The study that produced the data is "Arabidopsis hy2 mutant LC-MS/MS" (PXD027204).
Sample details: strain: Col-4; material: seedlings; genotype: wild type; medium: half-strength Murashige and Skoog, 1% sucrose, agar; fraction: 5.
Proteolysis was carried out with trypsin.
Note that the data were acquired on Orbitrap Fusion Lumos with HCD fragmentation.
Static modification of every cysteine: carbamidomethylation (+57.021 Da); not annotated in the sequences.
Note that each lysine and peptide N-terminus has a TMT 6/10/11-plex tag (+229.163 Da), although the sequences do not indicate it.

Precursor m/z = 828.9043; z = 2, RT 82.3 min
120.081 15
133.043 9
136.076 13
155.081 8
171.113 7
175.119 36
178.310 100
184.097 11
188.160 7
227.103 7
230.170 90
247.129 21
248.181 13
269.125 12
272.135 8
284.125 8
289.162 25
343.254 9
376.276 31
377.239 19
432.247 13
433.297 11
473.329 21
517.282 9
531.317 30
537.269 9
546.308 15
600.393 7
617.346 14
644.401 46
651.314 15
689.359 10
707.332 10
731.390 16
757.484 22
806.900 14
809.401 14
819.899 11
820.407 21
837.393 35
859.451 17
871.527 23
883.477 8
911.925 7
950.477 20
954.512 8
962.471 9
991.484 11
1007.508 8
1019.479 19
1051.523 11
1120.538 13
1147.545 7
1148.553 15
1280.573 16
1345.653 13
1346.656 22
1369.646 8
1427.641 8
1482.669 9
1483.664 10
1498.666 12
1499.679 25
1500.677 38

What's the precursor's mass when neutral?
1655.794 Da [(m/z − 1.00728) × 2].

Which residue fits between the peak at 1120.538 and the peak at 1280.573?
Between the peaks lies a gap of 160.035, matching cysteine (C) with carbamidomethylation, for which the residue mass is 160.031.

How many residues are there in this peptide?
Its length is 11 residues.

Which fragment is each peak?
ion	m/z
imm(F)	120.081
imm(C(cam))	133.043
y1	175.119
intact tag	230.170
y2-NH3	272.135
y2	289.162
b1	377.239
b2	537.269
b3	651.314
y6	707.332
a4	809.401
p-H2O(2+)	819.899
b4	837.393
b5	950.477
b6	1051.523
y9	1120.538
y10	1280.573

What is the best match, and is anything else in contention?
FCNWITSTENR, 0.99